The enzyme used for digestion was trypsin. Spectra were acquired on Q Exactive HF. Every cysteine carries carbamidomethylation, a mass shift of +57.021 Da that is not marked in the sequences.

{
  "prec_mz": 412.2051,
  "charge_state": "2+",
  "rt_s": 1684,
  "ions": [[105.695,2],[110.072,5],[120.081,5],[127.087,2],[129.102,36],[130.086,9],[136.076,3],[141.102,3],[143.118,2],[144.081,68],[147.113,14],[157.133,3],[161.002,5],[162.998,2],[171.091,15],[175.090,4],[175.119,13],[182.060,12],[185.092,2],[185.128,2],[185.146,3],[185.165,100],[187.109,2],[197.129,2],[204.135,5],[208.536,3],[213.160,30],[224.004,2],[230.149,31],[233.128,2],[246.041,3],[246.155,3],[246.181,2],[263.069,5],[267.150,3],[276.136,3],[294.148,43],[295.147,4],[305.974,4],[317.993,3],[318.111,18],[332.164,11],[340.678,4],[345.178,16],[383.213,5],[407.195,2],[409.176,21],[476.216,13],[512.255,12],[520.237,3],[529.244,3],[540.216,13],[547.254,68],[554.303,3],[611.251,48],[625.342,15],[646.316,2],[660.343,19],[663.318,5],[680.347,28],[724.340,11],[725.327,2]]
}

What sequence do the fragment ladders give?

The precursor m/z of 412.2051 at charge 2+ translates to a neutral mass of 822.396 Da.

y-ion series, C-terminus onward, starting at 19.018 (water plus a proton):
y1 147.113: +128.095 = K
y2 294.148: +147.035 = M(+15.99)
y3 409.176: +115.028 = D
y4 540.216: +131.040 = M
y5 611.251: +71.035 = A
y6 724.340: +113.089 = L/I
Subtract the last y ion from the whole peptide (MH+): 99.06 = V

This spectrum was matched to VLAMDM(+15.99)K, which has a computed mass of 822.398 Da. Note that the steps do not separate L from I.

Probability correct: 99%
Identified fragments:
y1	147.113
y2	294.148
y3	409.176
y4	540.216
y5	611.251
y6	724.340
b2	213.160
y1-H2O	129.102
y1-NH3	130.086
y2-CH4SO	230.149
y2-H2O	276.136
y3-CH4SO	345.178
y4-CH4SO	476.216
y5-CH4SO	547.254
y6-CH4SO	660.343
b5-H2O	512.255
a2	185.165
internal AMD	318.111